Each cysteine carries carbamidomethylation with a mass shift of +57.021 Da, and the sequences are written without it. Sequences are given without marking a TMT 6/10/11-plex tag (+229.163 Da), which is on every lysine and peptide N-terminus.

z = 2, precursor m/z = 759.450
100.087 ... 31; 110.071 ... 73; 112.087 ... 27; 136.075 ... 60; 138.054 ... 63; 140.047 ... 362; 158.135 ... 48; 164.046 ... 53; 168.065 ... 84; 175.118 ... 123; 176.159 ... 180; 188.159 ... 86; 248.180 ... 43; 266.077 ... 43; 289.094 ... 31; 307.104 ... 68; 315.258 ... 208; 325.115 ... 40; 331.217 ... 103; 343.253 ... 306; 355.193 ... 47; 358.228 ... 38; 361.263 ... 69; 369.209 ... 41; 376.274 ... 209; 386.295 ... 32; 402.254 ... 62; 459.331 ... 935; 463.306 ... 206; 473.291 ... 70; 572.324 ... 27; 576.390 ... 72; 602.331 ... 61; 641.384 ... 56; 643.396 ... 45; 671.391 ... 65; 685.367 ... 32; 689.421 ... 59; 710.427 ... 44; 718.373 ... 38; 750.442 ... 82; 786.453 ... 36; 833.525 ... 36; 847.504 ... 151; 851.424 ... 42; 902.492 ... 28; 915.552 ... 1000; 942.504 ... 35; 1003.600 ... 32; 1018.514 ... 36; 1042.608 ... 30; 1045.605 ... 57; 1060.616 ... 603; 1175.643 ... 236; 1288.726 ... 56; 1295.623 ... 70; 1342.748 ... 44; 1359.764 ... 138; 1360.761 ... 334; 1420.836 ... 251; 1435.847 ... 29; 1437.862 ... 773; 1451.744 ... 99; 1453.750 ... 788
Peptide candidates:
1. TAAPDSGLLSK	0.90
Bond coverage: 7 of 10; Species: Nematostella vectensis; Observed mass: 1516.885 Da
Peaks accounted for:
376.27 → y1
463.31 → y2
331.22 → b1
750.44 → precursor-H2O++
576.39 → y3
473.29 → b3
402.25 → b2
1045.61 → y8
833.53 → y6
942.50 → b8
685.37 → b5

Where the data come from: The sample derives from Nematostella vectensis. Digestion of the proteins employed trypsin. MS used: Q Exactive.